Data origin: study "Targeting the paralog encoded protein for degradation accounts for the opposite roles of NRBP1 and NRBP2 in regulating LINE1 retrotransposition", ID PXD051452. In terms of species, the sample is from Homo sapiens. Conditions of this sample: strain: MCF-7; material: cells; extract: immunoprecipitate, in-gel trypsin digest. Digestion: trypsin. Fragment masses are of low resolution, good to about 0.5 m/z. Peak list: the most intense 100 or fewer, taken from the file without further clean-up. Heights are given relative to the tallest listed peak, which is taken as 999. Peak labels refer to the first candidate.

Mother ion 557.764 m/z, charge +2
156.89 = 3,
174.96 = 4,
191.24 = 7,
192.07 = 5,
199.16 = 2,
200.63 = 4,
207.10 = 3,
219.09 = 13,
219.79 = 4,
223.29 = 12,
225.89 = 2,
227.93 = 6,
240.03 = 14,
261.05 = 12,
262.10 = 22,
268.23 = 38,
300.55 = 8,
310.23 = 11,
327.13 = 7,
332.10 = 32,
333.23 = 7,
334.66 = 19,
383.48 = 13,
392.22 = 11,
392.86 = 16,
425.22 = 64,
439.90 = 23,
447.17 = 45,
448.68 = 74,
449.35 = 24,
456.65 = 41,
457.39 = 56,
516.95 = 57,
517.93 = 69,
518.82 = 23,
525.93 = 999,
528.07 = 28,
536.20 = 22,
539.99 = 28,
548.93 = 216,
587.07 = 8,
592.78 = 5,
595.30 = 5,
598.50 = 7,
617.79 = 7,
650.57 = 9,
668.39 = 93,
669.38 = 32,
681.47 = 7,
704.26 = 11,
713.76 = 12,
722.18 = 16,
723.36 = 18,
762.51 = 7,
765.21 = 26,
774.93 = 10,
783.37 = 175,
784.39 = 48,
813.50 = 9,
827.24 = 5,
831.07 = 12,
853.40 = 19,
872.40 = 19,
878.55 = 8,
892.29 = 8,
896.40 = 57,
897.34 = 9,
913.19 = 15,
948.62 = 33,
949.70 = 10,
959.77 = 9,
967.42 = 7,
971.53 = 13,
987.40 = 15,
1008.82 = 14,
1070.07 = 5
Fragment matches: y2 (262.10) | y3 (425.22) | y5 (668.39) | y6 (783.37) | y7 (896.40) | y7²⁺ (448.68) | b3 (332.10) | b4 (447.17) | y4-NH3 (536.20) | y4-H2O²⁺ (268.23) | y7-H2O²⁺ (439.90) | p-H2O²⁺ (548.93) | y5 isotope (669.38) | y6 isotope (784.39) | y7 isotope (897.34)
Candidate sequences:
  M(ox)AIDDKYSR (confidence 0.99)
Modifications: oxidation on M1; Calculated mass: 1113.5125 Da; Cleavages seen: 5 of 8; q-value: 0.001; Protein's organism: Homo sapiens; Precursor neutral mass: 1113.513 Da